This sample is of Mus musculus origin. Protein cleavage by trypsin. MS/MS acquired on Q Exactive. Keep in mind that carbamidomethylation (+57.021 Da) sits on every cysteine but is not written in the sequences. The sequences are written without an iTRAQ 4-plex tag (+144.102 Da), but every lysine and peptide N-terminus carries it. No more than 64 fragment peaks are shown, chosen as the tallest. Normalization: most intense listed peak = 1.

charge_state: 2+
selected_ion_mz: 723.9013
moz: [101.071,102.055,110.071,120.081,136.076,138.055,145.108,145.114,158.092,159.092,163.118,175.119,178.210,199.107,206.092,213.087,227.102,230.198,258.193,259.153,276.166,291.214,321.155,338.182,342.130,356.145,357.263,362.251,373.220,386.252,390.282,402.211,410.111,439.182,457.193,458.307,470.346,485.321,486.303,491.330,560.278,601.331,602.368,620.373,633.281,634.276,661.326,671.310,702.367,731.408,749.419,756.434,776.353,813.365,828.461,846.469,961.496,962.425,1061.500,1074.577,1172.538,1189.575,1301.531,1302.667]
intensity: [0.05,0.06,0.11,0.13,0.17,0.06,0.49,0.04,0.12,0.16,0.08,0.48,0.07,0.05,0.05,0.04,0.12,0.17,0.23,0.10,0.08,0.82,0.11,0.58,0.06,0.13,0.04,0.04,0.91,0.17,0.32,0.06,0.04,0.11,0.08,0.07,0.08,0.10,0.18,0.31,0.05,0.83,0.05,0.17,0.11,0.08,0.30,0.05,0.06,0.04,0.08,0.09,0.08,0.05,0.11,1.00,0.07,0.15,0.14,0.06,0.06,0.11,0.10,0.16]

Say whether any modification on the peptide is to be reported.
Negative.

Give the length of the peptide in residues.
10 residues.

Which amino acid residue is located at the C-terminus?
Lysine, written K.

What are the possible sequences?
IDIDPEETVK - 99%

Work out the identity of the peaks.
{"846.469": "y6", "373.220": "b2", "601.331": "b4", "291.214": "y1", "145.108": "tag ion", "390.282": "y2", "491.330": "y3", "258.193": "b1", "486.303": "b3", "620.373": "y4", "230.198": "a1", "356.145": "internal PEE", "227.102": "internal PE", "828.461": "y6-H2O", "749.419": "y5", "457.193": "internal PEET", "458.307": "a3", "961.496": "y7", "102.055": "immonium E", "342.130": "internal DPE", "1074.577": "y8", "199.107": "internal PE-CO", "602.368": "y4-H2O", "213.087": "internal DP", "731.408": "y5-H2O"}

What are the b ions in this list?
b1, b2, b3 and b4.

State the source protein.
UV excision repair protein RAD23 homolog B (Rad23b, P54728), residues 15 to 24.

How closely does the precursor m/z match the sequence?
The m/z should be 723.9001 in theory, so the error is +1.6 ppm.

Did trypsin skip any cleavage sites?
None present.